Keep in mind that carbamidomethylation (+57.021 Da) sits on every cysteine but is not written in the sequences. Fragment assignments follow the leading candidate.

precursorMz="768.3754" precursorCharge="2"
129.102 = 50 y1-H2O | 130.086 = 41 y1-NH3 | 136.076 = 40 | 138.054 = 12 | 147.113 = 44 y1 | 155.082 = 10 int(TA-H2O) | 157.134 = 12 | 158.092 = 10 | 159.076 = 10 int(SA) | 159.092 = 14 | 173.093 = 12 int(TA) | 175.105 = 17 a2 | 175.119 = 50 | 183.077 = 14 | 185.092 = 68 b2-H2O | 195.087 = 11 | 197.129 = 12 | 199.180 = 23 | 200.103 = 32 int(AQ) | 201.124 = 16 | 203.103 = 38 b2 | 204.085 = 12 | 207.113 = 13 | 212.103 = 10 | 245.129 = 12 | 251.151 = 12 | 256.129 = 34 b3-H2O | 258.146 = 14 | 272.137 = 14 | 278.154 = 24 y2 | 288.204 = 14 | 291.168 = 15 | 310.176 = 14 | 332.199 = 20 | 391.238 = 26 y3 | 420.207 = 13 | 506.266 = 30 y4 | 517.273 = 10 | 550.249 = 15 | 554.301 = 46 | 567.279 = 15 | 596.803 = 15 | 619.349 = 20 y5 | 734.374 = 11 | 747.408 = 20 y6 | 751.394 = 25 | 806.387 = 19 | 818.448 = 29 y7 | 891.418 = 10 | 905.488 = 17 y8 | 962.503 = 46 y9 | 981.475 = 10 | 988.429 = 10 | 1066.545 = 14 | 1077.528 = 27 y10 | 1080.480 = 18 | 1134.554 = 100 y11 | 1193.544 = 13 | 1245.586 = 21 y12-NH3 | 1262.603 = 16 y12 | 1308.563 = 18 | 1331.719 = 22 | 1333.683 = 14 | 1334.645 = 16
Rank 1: TTAQGDGSAQLDLMK
Match probability: 0.99
Mods: none
Calculated mass: 1534.7297 Da
Mass error: +4.2 ppm
Explained intensity: 52%
Bond coverage: 13 of 14
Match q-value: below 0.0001
Protein: Fatty acid synthase (FASN, A0A6J2FN53)
Protein's organism: Zalophus californianus
Neutral mass: 1534.736 Da
Stretches of unproven order: none

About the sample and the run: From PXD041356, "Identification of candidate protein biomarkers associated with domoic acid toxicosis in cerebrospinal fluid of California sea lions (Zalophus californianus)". Sample organism: Zalophus californianus. Sample details: material: cerebrospinal fluid; setting: stranded animals in rehabilitation, collected post-mortem. The protein sample was treated with trypsin for digestion. The instrument was Orbitrap Fusion Lumos.